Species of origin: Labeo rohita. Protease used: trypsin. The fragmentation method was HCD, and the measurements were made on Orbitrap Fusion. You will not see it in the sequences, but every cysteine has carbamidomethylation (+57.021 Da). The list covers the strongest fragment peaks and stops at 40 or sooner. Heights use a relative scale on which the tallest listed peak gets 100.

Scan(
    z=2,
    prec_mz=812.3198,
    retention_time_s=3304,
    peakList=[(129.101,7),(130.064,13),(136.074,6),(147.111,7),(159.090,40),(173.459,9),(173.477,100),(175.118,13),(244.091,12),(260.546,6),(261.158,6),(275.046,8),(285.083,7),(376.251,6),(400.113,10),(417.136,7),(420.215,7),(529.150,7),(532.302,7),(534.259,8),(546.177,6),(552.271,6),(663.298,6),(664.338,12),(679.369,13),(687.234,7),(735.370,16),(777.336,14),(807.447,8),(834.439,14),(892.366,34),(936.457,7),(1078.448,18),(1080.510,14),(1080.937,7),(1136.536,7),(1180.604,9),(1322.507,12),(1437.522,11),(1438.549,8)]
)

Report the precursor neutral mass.
Using (m/z − 1.00728) × 2, the mass is 1622.625 Da.

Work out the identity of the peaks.
175.118  y1
420.215  y4
534.259  y5
663.298  y6
777.336  y7
892.366  y8
1078.448  y9
1322.507  y11
1437.522  y12
417.136  b3
546.177  b4
159.090  imm(W)

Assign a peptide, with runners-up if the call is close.
WDDEWDNENSSAR
ID confidence: secure
Runners-up: n/a

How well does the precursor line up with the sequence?
The m/z should be 812.3189 in theory, so the error is +1.0 ppm.